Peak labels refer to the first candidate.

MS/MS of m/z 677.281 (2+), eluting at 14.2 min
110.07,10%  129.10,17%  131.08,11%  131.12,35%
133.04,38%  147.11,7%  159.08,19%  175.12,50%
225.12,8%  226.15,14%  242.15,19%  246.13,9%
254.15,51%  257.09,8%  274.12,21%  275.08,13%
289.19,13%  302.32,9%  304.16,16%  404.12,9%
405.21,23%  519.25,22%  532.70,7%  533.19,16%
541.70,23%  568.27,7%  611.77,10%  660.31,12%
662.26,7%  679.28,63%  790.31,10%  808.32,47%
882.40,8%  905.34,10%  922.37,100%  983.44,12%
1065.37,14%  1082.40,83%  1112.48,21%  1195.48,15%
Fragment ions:
175.12 y1 +R
304.16 y2 +E
405.21 y3 +T
519.25 y4 +N
679.28 y5 +C[+57.0215]
808.32 y6 +E
922.37 y7 +N
1082.40 y8 +C[+57.0215]
541.70 y8^2+
1195.48 y9 +L
159.08 b2 +GT
662.26 y5-17
790.31 y6-18
905.34 y7-17
1065.37 y8-17
532.70 y8-18^2+
533.19 y8-17^2+
254.15 b3-18
131.08 a2
246.13 internal LC[+57.0215]-28
274.12 internal LC[+57.0215]
275.08 internal C[+57.0215]N
404.12 internal C[+57.0215]NE
133.04 imm. C(cam)
Peptide: GTLC[+57.0215]NEC[+57.0215]NTER (0.99)
Modified residues: carbamidomethylation on C4 and carbamidomethylation on C7 | Elemental formula: C50H84N18O22S2 | Intensity explained: 76% | Bond coverage: 9 of 10 | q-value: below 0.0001 | Precursor neutral mass: 1352.547 Da

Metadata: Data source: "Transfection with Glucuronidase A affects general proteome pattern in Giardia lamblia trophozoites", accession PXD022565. Organism(s): Giardia duodenalis assemblage B. The proteins had been digested by trypsin. Acquired on Q Exactive HF with HCD.